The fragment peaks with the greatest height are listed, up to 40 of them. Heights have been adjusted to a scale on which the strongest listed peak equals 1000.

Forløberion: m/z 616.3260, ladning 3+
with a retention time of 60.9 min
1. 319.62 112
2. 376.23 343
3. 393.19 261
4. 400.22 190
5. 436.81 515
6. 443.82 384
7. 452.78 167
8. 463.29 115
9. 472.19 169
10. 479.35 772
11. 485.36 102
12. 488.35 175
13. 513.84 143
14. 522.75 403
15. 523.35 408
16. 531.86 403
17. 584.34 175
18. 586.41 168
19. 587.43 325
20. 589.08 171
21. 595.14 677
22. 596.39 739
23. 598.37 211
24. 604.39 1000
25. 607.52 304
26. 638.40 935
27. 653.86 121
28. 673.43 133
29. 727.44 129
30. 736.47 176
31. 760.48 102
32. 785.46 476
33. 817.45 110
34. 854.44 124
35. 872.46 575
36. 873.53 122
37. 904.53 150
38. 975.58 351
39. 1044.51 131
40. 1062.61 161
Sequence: [+229.1629]-ALATSSGSASFDM[+15.9949]K[+229.1629] - 99%
Chemical formula: C73[13C]8H133N17[15N]2O27S
Theoretical neutral mass: 1845.9548 Da
Error: +0.7 ppm
Intensity explained: 70%
Peak labels:
  638.40 y3
  479.35 b9-H2O(2+)
  596.39 b11-H2O(2+)
  872.46 y5
  436.81 y5(2+)
  785.46 y4
  523.35 y2
  531.86 b10(2+)
  443.82 b8-H2O(2+)
  975.58 b9
  376.23 y1
  393.19 y4(2+)
  400.22 b7-H2O(2+)
  736.47 b13(2+)
  488.35 b9(2+)
  472.19 y6(2+)
  586.41 b4
  452.78 b8(2+)
  1062.61 b10
  904.53 b8
  673.43 b5
  727.44 b13-H2O(2+)
  854.44 y5-H2O
  873.53 y5 M+1
  653.86 b12-H2O(2+)
  319.62 y3(2+)
  817.45 b7
  485.36 b3
  760.48 b6

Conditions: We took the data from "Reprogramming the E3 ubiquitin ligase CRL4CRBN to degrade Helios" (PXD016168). The origin of the sample is Homo sapiens. Experimental condition: run type: fraction series; strain: Jurkat; material: cells; health: T-cell acute lymphoblastic leukemia cell line; time: 4 hours; tmt channels: vehicle (DMSO) x3, ALV1 1 µM, ALV2 1 µM; fraction: 7. Digestion was done with trypsin. The mass spectrometer used was Orbitrap Fusion Lumos, with CID as the fragmentation method. The fragment scans are low resolution (about ±0.5 m/z).